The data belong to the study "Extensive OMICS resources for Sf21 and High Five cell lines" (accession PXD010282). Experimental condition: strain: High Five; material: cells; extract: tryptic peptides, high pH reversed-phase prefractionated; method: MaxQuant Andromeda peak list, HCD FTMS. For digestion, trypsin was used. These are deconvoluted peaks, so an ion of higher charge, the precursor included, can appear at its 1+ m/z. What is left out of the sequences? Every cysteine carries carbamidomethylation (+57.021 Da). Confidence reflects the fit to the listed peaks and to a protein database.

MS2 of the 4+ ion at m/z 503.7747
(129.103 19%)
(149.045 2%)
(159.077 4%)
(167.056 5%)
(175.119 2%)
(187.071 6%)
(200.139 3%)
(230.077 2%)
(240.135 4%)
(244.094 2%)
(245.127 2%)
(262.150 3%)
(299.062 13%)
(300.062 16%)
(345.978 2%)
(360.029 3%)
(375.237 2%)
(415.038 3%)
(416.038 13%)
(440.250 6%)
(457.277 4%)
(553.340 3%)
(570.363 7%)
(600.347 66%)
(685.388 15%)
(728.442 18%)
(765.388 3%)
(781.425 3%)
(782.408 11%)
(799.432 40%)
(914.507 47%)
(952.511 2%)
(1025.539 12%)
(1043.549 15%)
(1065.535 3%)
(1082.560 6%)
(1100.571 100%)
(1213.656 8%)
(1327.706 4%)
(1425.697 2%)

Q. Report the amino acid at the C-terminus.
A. Arginine, i.e. R.

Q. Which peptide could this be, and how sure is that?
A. {"KLTNLDNLGEGEKPQLSR": "confident"}

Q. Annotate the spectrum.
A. y10+ = 1100.571; y5+ = 600.347; y8+ = 914.507; b7+ = 799.432; y6+ = 728.442; b6+ = 685.388; y9+ = 1043.549; y9-H2O+ = 1025.539; b7-NH3+ = 782.408; y11+ = 1213.656; b5+ = 570.363; internal GE = 187.071; y10-H2O+ = 1082.560; b4-NH3+ = 440.250; b4+ = 457.277; internal GE-CO = 159.077; y12+ = 1327.706; b7-H2O+ = 781.425; b5-NH3+ = 553.340; y2+ = 262.150; y1+ = 175.119; internal DN = 230.077; internal GEG = 244.094; y3+ = 375.237; y2-NH3+ = 245.127; b9-NH3+ = 952.511; y13-NH3+ = 1425.697